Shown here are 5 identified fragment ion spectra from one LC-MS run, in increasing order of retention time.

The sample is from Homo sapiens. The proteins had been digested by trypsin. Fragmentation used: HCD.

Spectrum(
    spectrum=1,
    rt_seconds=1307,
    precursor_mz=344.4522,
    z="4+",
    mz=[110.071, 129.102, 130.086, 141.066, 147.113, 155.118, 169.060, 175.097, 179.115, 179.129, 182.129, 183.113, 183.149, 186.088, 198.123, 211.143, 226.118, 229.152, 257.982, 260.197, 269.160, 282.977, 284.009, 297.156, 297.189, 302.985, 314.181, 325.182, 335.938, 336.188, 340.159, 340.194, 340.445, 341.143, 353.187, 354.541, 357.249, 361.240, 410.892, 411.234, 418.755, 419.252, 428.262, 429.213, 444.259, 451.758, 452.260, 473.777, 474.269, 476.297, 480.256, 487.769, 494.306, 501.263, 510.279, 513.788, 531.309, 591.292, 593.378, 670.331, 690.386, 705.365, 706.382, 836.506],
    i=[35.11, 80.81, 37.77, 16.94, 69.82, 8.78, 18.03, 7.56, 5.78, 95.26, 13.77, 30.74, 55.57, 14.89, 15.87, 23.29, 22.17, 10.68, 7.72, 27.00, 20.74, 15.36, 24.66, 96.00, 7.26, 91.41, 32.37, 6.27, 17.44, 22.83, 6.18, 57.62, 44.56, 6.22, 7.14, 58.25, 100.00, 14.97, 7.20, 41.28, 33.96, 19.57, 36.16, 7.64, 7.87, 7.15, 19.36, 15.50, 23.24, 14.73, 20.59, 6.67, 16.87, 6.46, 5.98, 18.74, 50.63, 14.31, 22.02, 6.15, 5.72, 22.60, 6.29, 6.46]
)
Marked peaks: y_3+ (357.249), b_3-NH3+ (297.156), y_3++ (179.129), y_1-H2O+ (129.102), y_1+ (147.113), y_9+++ (354.541), prec-NH3++++ (340.194), internal PI-CO (183.149), y_9++ (531.309), prec-NH3++++ M+1 (340.445), b_4+ (411.234), y_1-NH3+ (130.086), immonium H (110.071), y_7++ (418.755), b_3+ (314.181), b_2-NH3+ (183.113), y_2+ (260.197), internal PI (211.143), y_8-NH3++ (474.269), internal PQDKVH (705.365), internal PQ (226.118), y_5+ (593.378), internal DKVH (480.256), y_4+ (494.306), internal PQ-CO (198.123), y_8-H2O++ (473.777), y_6++ (361.240), internal AN (186.088), y_4-H2O+ (476.297), b_2-H2O+ (182.129), y_5++ (297.189), b_9-NH3++ (501.263), y_7+ (836.506), internal PQD (341.143), internal NPQ (340.159)
Ranking:
#1 KANPQDKVHPIK: 99%
Monoisotopic mass: 1373.7779 Da
Precursor error: +1.3 ppm
Matched intensity: 73%
From protein: ARF GTPase-activating protein GIT1 (GIT1, Q9Y2X7)

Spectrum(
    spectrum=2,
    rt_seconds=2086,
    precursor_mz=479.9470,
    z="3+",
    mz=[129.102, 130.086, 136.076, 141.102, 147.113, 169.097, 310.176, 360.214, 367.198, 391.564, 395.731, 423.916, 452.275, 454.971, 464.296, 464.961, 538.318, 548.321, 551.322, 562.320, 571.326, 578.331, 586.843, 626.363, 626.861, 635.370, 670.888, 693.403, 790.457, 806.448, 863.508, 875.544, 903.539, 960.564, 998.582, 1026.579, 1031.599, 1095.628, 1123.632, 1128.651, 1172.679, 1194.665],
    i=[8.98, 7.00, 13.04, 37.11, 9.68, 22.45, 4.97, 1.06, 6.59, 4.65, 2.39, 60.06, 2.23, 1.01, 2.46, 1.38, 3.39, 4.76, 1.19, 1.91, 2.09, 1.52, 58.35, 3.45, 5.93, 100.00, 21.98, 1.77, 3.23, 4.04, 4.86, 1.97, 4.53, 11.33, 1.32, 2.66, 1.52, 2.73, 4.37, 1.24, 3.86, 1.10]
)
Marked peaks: y_12++ (635.370), y_12+++ (423.916), y_11++ (586.843), a_2+ (141.102), b_2+ (169.097), y_13++ (670.888), immonium Y (136.076), y_1+ (147.113), y_1-H2O+ (129.102), y_1-NH3+ (130.086), y_3+ (367.198), y_12-NH3++ (626.861), y_2+ (310.176), y_11+++ (391.564), y_8+ (806.448), y_11+ (1172.679), y_12-H2O++ (626.363), y_10++ (538.318), internal PPLR (464.296), y_11-NH3++ (578.331), b_12+ (1128.651), y_5+ (551.322)
Ranking:
#1 PAPPLRPSAALGYK: 99%
Monoisotopic mass: 1436.8140 Da
Precursor error: +3.6 ppm
Matched intensity: 87%
From protein: Rho guanine nucleotide exchange factor 6 (ARHGEF6, Q15052)

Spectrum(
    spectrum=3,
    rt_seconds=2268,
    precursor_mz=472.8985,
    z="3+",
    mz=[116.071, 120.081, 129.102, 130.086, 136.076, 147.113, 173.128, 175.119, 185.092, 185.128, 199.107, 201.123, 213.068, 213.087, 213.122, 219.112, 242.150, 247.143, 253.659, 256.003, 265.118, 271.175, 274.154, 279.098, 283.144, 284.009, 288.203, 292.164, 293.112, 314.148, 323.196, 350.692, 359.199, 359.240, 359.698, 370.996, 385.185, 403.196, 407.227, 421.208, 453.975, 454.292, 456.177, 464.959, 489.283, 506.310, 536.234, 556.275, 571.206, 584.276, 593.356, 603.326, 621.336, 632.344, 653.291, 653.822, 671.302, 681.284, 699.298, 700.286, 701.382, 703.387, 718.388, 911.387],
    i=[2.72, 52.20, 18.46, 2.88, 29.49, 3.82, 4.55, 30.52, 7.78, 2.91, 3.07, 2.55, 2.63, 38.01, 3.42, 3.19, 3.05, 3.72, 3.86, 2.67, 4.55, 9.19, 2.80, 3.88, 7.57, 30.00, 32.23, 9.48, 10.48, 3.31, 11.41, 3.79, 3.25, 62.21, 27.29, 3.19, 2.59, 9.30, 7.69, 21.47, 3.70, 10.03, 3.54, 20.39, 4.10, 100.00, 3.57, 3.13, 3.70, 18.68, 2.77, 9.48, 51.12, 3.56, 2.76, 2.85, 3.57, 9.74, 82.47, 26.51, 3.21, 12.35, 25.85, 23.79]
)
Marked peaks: y_4+ (506.310), b_5+ (699.298), y_3+ (359.240), immonium F (120.081), y_5+ (621.336), internal DP (213.087), y_2+ (288.203), y_1+ (175.119), immonium Y (136.076), y_6++ (359.698), y_6+ (718.388), b_7+ (911.387), b_3+ (421.208), b_4+ (584.276), internal YE (293.112), b_5-H2O+ (681.284), b_2+ (292.164), b_3-H2O+ (403.196), y_2-NH3+ (271.175), internal DP-CO (185.092), internal YE-CO (265.118), y_4-NH3+ (489.283), internal YD (279.098), y_4++ (253.659), internal YEYD (571.206), a_5+ (671.302), internal YEY (456.177), internal FA (219.112), a_4+ (556.275), internal AI (185.128), b_2-H2O+ (274.154)
Ranking:
#1 KYEYDPN(+0.98)FAIR: 99%
Monoisotopic mass: 1415.6721 Da
Precursor error: +1.1 ppm
Matched intensity: 75%
From protein: 5'-nucleotidase domain-containing protein 3 (NT5DC3, Q86UY8)

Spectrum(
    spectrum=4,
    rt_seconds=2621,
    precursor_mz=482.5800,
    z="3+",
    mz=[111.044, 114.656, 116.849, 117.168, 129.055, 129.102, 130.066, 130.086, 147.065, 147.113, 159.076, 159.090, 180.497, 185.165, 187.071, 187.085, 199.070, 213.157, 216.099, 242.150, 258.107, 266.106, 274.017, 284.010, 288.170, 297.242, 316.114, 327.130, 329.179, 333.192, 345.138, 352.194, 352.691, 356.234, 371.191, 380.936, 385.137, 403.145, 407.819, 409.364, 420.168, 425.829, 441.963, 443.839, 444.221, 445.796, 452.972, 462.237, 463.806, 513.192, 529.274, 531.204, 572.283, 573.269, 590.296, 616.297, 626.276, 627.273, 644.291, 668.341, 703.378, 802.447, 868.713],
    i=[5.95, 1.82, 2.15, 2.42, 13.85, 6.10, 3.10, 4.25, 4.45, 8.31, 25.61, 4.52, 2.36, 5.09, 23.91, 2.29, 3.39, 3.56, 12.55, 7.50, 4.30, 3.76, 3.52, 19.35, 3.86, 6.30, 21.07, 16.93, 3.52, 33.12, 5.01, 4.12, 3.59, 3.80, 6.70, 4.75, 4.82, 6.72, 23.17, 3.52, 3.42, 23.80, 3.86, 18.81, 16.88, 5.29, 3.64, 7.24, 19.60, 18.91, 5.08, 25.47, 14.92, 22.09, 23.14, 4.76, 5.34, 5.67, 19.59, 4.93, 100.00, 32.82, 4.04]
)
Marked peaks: y_5+ (703.378), y_2+ (333.192), y_6+ (802.447), a_2+ (159.076), b_5+ (531.204), b_2+ (187.071), y_4+ (590.296), y_4-NH3+ (573.269), b_3+ (316.114), b_6+ (644.291), b_5-H2O+ (513.192), internal ESQ-H2O (327.130), y_3-H2O+ (444.221), y_4-H2O+ (572.283), internal SQ (216.099), y_1+ (147.113), internal QL (242.150), y_3+ (462.237), b_4+ (403.145), internal LQE (371.191), y_1-H2O+ (129.102), b_6-H2O+ (626.276), internal ESQ (345.138), b_4-H2O+ (385.137), a_6+ (616.297), immonium W (159.090), internal QE (258.107), y_1-NH3+ (130.086), y_5++ (352.194), internal SQL (329.179)
Ranking:
#1 DAESQLVLQEWK: 99%
Monoisotopic mass: 1444.7198 Da
Precursor error: -1.1 ppm
Matched intensity: 69%
From protein: 5'-nucleotidase domain-containing protein 3 (NT5DC3, Q86UY8)

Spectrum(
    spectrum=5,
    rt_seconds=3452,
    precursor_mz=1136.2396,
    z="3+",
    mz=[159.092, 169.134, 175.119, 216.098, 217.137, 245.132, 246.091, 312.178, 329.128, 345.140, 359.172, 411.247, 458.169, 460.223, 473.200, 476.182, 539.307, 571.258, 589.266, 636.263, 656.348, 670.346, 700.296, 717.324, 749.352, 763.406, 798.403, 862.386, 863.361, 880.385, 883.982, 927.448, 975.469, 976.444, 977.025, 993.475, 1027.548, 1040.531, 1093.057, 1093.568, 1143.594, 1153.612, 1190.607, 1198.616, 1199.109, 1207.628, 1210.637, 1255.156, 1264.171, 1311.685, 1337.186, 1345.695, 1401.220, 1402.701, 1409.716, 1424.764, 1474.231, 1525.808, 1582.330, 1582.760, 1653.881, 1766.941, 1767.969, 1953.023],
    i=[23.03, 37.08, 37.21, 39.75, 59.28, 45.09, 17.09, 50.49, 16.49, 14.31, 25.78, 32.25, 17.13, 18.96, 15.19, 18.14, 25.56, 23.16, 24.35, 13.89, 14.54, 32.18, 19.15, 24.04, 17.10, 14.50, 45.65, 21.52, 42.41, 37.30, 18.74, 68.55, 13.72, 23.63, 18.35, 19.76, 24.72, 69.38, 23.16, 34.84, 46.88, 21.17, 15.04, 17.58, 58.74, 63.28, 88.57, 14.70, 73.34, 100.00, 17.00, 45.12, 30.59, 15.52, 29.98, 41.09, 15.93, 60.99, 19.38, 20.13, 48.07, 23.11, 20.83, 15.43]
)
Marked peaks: y_11+ (1311.685), y_10+ (1210.637), y_21++ (1264.171), y_8+ (1040.531), y_7+ (927.448), y_20++ (1207.628), y_13+ (1525.808), a_2+ (217.137), y_20-NH3++ (1199.109), y_2+ (312.178), y_14+ (1653.881), y_19++ (1143.594), y_6+ (798.403), y_22++ (1345.695), b_2+ (245.132), b_7-NH3+ (863.361), y_12+ (1424.764), internal NT (216.098), b_7+ (880.385), y_1+ (175.119), y_18++ M+1 (1093.568), y_3+ (411.247), y_5+ (670.346), y_23-NH3++ (1401.220), y_23++ (1409.716), b_3+ (359.172), y_4+ (539.307), y_17++ (1027.548), b_5+ (589.266), b_6+ (717.324), b_8-NH3+ (976.444), b_5-H2O+ (571.258), y_18++ (1093.057), y_15+ (1766.941), immonium W (159.092), b_7-H2O+ (862.386), y_9+ (1153.612), b_8+ (993.475), b_6-NH3+ (700.296), b_4+ (460.223), y_15++ (883.982), y_16++ (977.025), internal MNTE (476.182), y_20-H2O++ (1198.616), internal MN (246.091), y_22-NH3++ (1337.186), y_24++ (1474.231), y_16+ (1953.023), internal NTEQ (473.200), y_21-H2O++ (1255.156), y_11++ (656.348), y_13++ (763.406), internal NTE (345.140), b_8-H2O+ (975.469)
Ranking:
#1 IMNTEQYIQTMTWLQTLTGLLEQMQVHR: 99%
Monoisotopic mass: 3405.6883 Da
Precursor error: +2.5 ppm
Matched intensity: 91%
From protein: 5'-nucleotidase domain-containing protein 3 (NT5DC3, Q86UY8)